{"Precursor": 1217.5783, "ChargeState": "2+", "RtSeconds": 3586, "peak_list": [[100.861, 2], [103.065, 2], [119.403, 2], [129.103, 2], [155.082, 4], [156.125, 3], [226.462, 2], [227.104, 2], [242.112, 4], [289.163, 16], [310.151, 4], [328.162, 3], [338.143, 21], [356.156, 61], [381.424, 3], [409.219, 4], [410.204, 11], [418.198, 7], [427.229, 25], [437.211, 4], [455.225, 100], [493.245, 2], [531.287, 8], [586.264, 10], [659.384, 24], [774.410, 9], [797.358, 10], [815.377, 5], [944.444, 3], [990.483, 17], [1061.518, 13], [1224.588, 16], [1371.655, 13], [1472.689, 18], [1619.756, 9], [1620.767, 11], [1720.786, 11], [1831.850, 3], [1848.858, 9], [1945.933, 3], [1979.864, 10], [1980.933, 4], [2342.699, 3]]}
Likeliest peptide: [Delta:H(2)C(2)]-AGSNVMQTFTFYASEDKLENR
Reliability: fairly confident, 90%
Modifications: an acetaldehyde adduct on the N-terminus; Cleavages seen: 17 of 20; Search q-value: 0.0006; Species: Homo sapiens; Precursor neutral mass: 2433.142 Da
Annotated peaks: 455.225 is b_5+, 356.156 is b_4+, 427.229 is a_5+, 659.384 is y_5+, 338.143 is b_4-H2O+, 1472.689 is y_12+, 990.483 is y_8+, 289.163 is y_2+, 1224.588 is y_10+, 1371.655 is y_11+, 1061.518 is y_9+, 1720.786 is y_14+, 1620.767 is y_13+ isotope, 797.358 is b_8-H2O+, 586.264 is b_6+, 774.410 is y_6+, 1848.858 is y_15+, 1619.756 is y_13+, 531.287 is y_4+, 418.198 is y_3+, 815.377 is b_8+, 437.211 is b_5-H2O+, 155.082 is b_2+, 242.112 is b_3+, 1831.850 is y_15-NH3+, 328.162 is a_4+, 944.444 is b_9-H2O+

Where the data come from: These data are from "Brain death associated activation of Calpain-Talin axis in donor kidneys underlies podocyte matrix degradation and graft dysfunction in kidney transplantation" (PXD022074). Species of origin: Homo sapiens. Experimental condition: run type: fraction series; material: kidney cortex biopsy, pooled; fraction: gel slice 15. Protein cleavage by trypsin. Instrument | Q Exactive HF.